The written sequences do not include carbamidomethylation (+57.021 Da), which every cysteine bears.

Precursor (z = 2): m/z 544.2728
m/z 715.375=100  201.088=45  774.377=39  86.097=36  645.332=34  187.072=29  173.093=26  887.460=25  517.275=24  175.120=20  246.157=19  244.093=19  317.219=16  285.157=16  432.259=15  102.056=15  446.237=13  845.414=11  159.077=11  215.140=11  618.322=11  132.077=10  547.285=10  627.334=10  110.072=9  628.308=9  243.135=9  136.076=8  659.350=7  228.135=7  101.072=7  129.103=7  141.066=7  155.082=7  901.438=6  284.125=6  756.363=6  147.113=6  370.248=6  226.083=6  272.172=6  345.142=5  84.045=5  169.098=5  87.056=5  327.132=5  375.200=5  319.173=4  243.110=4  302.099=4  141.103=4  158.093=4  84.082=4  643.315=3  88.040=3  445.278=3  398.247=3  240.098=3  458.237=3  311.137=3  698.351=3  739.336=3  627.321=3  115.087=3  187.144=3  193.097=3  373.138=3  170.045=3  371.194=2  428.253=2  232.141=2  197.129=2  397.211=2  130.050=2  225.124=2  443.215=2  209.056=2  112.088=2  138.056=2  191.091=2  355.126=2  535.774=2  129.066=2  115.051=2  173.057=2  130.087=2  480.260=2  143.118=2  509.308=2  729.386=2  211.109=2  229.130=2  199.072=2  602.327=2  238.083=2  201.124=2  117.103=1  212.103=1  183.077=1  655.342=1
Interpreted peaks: {"Imm-E-H2O": 84.05, "Imm-L/I": 86.10, "Imm-Q": 101.07, "Imm-E": 102.06, "Imm-R-NH3": 112.09, "y1-NH3": 158.09, "a2": 173.09, "y1": 175.12, "b2-H2O": 183.08, "b2": 201.09, "y2-NH3": 229.13, "y2": 246.16, "int. LEQ": 371.19, "y3": 375.20, "b4": 443.22, "y4": 446.24, "y5": 517.28, "y6-H2O": 627.32, "y6-NH3": 628.31, "y6": 645.33, "y7-H2O": 756.36, "y7": 774.38, "y8": 887.46}
Candidate sequences:
#1 AELEQAAEAR: secure
Monoisotopic mass: 1086.5306 Da; Precursor mass error: +0.5 ppm; Bonds covered: 8 of 9; Protein's organism: Streptomyces rimosus; Observed mass: 1086.531 Da

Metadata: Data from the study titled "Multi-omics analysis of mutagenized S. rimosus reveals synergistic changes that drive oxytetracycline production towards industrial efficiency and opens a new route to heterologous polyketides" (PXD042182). Species: Streptomyces rimosus subsp. rimosus. Sample conditions: material: cells. Proteolytic enzyme: trypsin. Which instrument? Q Exactive HF. Fragment m/z values are singly charged equivalents where a charge could be assigned, and as recorded otherwise.